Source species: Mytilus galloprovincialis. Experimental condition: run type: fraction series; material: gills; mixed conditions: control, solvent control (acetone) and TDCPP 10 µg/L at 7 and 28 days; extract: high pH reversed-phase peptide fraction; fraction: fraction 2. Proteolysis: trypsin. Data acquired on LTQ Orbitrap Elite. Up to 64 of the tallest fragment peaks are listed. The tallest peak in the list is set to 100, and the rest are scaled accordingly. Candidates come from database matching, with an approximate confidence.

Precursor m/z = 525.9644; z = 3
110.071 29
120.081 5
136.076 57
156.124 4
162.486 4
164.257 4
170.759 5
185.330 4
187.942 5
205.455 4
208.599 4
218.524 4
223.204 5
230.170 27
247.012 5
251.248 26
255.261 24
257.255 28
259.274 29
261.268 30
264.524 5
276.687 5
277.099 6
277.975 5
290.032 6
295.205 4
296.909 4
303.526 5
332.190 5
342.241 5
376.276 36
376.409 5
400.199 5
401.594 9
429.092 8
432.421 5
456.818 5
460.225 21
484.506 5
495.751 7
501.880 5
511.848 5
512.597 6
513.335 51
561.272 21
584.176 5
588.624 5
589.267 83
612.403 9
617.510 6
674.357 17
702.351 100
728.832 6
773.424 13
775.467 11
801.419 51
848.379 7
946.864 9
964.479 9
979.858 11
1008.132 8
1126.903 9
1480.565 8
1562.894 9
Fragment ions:
376.28	y1
513.34	y2
612.40	y3
775.47	y4
460.23	b2
589.27	b3
702.35	b4
801.42	b5
964.48	b6
561.27	a3
674.36	a4
773.42	a5
400.20	int. YVH
110.07	H immonium
136.08	Y immonium
230.17	cleaved tag
Possible sequences: {"(+229.16)-DDEIVYVHK(+229.16)": "secure"}
PTMs: a TMT 6/10/11-plex tag on the N-terminus and a TMT 6/10/11-plex tag on K9; Chemical formula: C66[13C]8H116N14[15N]2O21; Calculated mass: 1574.8710 Da; Error: +0.2 ppm; Explained intensity: 58%; Backbone bonds with an ion: 7 of 8; Precursor neutral mass: 1574.871 Da; Order not fixed by the main ion series: D1-D2